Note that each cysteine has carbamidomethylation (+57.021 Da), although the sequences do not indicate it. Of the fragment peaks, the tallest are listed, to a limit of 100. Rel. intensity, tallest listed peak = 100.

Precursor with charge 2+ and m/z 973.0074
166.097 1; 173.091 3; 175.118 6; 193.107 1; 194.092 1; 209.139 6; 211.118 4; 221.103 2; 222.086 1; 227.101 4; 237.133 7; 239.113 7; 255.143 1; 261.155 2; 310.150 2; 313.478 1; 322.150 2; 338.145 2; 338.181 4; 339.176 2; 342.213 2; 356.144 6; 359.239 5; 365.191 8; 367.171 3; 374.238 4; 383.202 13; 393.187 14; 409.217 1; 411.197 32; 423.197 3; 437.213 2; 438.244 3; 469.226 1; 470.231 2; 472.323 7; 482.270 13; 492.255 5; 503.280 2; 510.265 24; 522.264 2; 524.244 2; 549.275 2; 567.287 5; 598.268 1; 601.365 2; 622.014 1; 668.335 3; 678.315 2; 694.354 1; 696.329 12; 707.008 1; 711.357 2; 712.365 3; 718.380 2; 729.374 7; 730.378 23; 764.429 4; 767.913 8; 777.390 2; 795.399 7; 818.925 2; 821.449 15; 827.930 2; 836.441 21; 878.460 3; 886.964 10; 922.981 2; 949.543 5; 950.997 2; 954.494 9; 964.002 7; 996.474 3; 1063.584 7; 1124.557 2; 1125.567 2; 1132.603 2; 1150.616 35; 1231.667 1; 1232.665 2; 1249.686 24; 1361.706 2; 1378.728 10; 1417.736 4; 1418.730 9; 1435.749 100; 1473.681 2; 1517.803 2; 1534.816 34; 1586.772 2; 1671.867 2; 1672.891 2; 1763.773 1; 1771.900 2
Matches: {"TATHVGEVSNKGYEIALR": "99%"}
Modifications: none | Chemical formula: C84H137N25O28 | Mass error: -3.2 ppm | Explained intensity: 82% | Bonds covered: 15 of 17 | Protein match: SusC-like TonB-dependent receptor (Fjoh_3525, A5FE36) | Position in protein: 720-737 | Taxon: Flavobacterium johnsoniae
Labelled peaks: b2 173.091, y1 175.118, internal HV-CO 209.139, internal TH-CO 211.118, internal TH-H2O 221.103, internal HV 237.133, internal TH 239.113, internal ATH 310.150, internal THV 338.181, y3-NH3 342.213, y3 359.239, a4 383.202, b4-H2O 393.187, internal ATHV 409.217, b4 411.197, internal HVGE 423.197, y4 472.323, a5 482.270, b5-H2O 492.255, b5 510.265, b6-H2O 549.275, b6 567.287, y5 601.365, a7 668.335, b7-H2O 678.315, b7 696.329, y13^2 718.380, y6 764.429, y14^2 767.913, b8-H2O 777.390, b8 795.399, y7 821.449, y15-NH3^2 827.930, y15^2 836.441, y16-NH3^2 878.460, y16^2 886.964, y8 949.543, precursor-H2O^2 964.002, b10 996.474, y9 1063.584, b11 1124.557, b11 13C 1125.567, y10-H2O 1132.603, y10 1150.616, y11-H2O 1231.667, y11-NH3 1232.665, y11 1249.686, y12-NH3 1361.706, y12 1378.728, y13-H2O 1417.736, y13-NH3 1418.730, y13 1435.749, b14 1473.681, y14-NH3 1517.803, y14 1534.816, b15 1586.772, y15 1671.867

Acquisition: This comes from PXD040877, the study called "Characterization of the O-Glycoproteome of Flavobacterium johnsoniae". Organism of origin: Flavobacterium johnsoniae UW101. Conditions of this sample: strain: UW101; extract: SDS-PAGE gel bands, trypsin digest. Digestion was done with trypsin. The instrument used was Orbitrap Fusion Lumos.